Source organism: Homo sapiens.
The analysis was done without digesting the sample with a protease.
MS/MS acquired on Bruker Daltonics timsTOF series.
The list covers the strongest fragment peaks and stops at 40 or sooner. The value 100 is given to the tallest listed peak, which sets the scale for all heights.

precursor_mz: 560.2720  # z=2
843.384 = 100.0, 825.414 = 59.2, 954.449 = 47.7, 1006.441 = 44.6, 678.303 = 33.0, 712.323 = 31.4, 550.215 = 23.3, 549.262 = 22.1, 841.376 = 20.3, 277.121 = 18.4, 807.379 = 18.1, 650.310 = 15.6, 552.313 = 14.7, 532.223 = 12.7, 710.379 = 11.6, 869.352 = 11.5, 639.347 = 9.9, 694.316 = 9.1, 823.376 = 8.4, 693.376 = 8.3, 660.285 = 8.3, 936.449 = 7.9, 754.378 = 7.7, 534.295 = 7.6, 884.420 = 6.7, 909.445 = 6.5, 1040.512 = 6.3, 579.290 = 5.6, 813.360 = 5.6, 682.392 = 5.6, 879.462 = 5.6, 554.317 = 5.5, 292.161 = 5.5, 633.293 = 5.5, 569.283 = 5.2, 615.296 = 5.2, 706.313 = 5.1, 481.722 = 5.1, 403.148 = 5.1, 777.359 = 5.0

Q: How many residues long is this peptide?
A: Peptide length = 9 residues.

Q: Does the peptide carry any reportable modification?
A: Negative.

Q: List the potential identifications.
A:
#1 LYKFSADEF | very strong

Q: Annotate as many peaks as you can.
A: 843.384 [y7], 1006.441 [y8], 552.313 [b4], 639.347 [b5], 710.379 [b6], 825.414 [b7], 954.449 [b8], 277.121 [y2-H2O], 550.215 [y5-H2O], 534.295 [b4-H2O], 936.449 [b8-H2O], 682.392 [a6], 292.161 [int YK], 403.148 [int SADE]

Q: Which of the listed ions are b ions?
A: b4, b5, b6, b7 and b8.

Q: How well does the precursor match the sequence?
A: Against the calculated m/z of 560.2715, the error is +0.9 ppm.